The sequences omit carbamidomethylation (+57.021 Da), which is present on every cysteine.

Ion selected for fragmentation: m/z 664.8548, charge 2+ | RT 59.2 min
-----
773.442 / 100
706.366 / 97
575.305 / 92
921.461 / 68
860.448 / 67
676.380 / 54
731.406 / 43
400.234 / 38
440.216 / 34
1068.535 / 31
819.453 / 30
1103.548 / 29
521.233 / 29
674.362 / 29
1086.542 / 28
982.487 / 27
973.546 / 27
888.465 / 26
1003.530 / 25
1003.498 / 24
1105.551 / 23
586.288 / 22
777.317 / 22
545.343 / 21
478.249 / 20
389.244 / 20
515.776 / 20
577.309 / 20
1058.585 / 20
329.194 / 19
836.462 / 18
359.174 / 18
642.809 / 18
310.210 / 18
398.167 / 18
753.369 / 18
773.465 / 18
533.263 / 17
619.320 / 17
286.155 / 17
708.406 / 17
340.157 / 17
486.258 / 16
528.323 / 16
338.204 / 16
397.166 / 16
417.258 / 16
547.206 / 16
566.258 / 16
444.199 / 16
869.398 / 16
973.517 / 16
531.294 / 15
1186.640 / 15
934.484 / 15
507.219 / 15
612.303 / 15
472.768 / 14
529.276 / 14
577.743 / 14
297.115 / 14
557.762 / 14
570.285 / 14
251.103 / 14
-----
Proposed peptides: {"AAENGIVVGELEK": "90%"}
Mods: none
Calculated monoisotopic mass: 1327.6983 Da
Precursor mass error: -2.5 ppm
Bond coverage: 5 of 12
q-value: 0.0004
Taxon: Schizosaccharomyces pombe
Precursor neutral mass: 1327.695 Da
What each peak is: 389.244 = y3, 575.305 = y5, 674.362 = y6, 773.442 = y7, 1186.640 = y11

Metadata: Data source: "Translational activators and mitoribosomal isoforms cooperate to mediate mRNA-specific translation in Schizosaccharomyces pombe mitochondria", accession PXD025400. Sample from Schizosaccharomyces pombe 927. The study identifies translational activators (Cbp7, Cbp8) and partners controlling Cytb and Cox1 synthesis in fission yeast mitochondria. cMyc-tagged Cbp7, Mrh5 and Ppr4 were immunoprecipitated from mitochondrial extracts, with an untagged wild type as control, and co-purifying proteins were identified by LC-MS/MS. Digestion of the proteins employed trypsin. The data come from timsTOF Pro.